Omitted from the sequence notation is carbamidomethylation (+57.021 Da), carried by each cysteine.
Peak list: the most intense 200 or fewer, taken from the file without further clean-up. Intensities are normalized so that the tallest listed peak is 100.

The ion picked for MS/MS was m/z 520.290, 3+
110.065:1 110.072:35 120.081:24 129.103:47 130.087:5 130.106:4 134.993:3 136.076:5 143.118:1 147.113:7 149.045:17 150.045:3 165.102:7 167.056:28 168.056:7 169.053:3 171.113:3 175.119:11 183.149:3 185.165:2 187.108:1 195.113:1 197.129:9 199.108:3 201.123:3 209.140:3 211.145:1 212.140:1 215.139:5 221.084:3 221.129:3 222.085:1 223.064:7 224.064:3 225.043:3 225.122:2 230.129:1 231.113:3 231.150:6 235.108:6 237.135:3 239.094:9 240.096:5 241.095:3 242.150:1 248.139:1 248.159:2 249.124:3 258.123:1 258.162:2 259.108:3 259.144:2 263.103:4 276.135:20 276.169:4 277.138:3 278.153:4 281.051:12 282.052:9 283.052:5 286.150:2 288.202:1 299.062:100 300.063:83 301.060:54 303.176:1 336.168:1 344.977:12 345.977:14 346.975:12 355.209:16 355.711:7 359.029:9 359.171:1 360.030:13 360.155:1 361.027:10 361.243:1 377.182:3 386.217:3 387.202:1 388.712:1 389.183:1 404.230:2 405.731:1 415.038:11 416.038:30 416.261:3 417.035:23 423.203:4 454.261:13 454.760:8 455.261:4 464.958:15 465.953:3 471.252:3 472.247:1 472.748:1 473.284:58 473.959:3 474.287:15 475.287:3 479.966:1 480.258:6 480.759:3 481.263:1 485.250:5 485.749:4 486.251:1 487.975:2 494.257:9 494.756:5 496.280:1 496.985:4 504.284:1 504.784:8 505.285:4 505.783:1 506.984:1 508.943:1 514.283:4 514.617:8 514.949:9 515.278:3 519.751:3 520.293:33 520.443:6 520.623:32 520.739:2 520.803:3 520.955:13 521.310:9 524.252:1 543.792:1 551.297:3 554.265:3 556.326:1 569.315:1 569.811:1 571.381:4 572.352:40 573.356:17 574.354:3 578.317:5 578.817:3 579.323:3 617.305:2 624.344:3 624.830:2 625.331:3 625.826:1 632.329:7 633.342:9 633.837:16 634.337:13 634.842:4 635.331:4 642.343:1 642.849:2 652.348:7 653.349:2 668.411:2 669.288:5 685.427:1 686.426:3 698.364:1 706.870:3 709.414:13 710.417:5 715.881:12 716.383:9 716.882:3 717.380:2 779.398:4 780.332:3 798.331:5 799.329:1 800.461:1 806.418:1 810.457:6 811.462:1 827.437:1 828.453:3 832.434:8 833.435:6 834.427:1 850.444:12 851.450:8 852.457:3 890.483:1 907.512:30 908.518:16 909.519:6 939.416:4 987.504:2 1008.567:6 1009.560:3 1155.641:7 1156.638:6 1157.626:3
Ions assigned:
y1+ +R	175.119
y2+ +Q	303.176
y3+ +L	416.261
y4+ +G	473.284
y5+ +V	572.352
y6+ +H	709.414
y6++	355.209
y7+ +T	810.457
y7++	405.731
y8+ +P	907.512
y8++	454.261
y9+ +T	1008.567
y9++	504.784
y10+ +F	1155.641
y10++	578.317
y11++ +Q	642.343
y12++ +F	715.881
b2+ +KF	276.169
b3+ +Q	404.230
b4+ +F	551.297
b5+ +T	652.348
b7+ +PT	850.444
b8+ +H	987.504
b8++	494.257
b9++ +V	543.792
y2-NH3+	286.150
y8-NH3+	890.483
y10-H2O++	569.315
y11-H2O++	633.342
y11-NH3++	633.837
y12-H2O++	706.870
b2-H2O+	258.162
b2-NH3+	259.144
b3-H2O+	386.217
b3-NH3+	387.202
b7-H2O+	832.434
b8-H2O++	485.250
precursor-H2O+++	514.283
precursor-NH3+++	514.617
int(PTH)	336.168
int(QFT-H2O)	359.171
int(QFT)	377.182
int(FQF)	423.203
int(FQFT)	524.252
immonium H	110.072
immonium F	120.081
y6++ iso1	355.711
y8++ iso1	454.760
y8++ iso2	455.261
y4+ iso1	474.287
y4+ iso2	475.287
b8-H2O++ iso1	485.749
b8-H2O++ iso2	486.251
b8++ iso1	494.756
y9++ iso1	505.285
y9++ iso2	505.783
precursor-NH3+++ iso1	514.949
y10-H2O++ iso1	569.811
y5+ iso1	573.356
y5+ iso2	574.354
y10++ iso1	578.817
y10++ iso2	579.323
y11-NH3++ iso1	634.337
y11-NH3++ iso2	634.842
b5+ iso1	653.349
y6+ iso1	710.417
y12++ iso1	716.383
y12++ iso2	716.882
y12++ iso3	717.380
y7+ iso1	811.462
b7-H2O+ iso1	833.435
b7+ iso1	851.450
b7+ iso2	852.457
y8+ iso1	908.518
y8+ iso2	909.519
y10+ iso1	1156.638
Peptide: KFQFTPTHVGLQR [secure, 99%]
Modified residues: none; Elemental formula: C72H111N21O18; Monoisotopic mass: 1557.8416 Da; Matched intensity: 39%; Species: Homo sapiens; Precursor neutral mass: 1557.848 Da; Residues whose order the peaks leave open: none

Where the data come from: The sample originates from Homo sapiens. The spectra were recorded with HCD fragmentation.